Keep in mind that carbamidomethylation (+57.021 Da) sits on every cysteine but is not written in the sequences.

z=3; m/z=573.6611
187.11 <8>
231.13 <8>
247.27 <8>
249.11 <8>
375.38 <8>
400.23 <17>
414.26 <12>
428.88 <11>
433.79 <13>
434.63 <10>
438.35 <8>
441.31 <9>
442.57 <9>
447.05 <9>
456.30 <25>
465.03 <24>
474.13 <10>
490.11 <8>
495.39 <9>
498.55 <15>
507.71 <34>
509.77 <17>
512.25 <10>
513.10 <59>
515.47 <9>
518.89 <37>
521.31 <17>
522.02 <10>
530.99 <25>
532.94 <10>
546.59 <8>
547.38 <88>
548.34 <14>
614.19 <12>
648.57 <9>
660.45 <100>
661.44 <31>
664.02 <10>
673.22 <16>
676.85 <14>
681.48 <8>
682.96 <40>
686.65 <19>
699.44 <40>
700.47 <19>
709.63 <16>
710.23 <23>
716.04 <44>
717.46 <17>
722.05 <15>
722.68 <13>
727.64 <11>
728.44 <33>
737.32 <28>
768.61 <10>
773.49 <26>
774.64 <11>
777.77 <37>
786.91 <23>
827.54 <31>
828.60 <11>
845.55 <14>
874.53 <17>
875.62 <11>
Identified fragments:
247.27 y2 +VE
375.38 y3 +K
547.38 y5 +GD
660.45 y6 +L
773.49 y7 +I
874.53 y8 +T
686.65 y12(2+)
722.05 y13(2+) +A
717.46 b6
845.55 b7 +K
474.13 b8(2+) +T
673.22 b12(2+)
737.32 b13(2+) +K
699.44 b6-H2O
827.54 b7-H2O
249.11 a2
548.34 y5 isotope
661.44 y6 isotope
700.47 b6-H2O isotope
774.64 y7 isotope
828.60 b7-H2O isotope
875.62 y8 isotope
Interpretation: EFAKQLKTILGDKVE
Chance of being right: 99%
Modifications: none; Chemical formula: C78H131N19O24; Matched intensity: 42%; Bonds covered: 9 of 14; Species: Schizosaccharomyces pombe

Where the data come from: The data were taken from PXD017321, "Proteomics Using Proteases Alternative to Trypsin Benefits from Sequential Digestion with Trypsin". The sample was obtained from Schizosaccharomyces pombe OY26. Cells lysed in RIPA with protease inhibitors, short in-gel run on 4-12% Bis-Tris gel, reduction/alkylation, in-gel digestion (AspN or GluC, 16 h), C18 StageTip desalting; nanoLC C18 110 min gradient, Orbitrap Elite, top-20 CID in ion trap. Proteolytic enzyme: Glu-C. Instrument and fragmentation method: LTQ Orbitrap Elite, CID. Fragment tolerance: 0.5 m/z.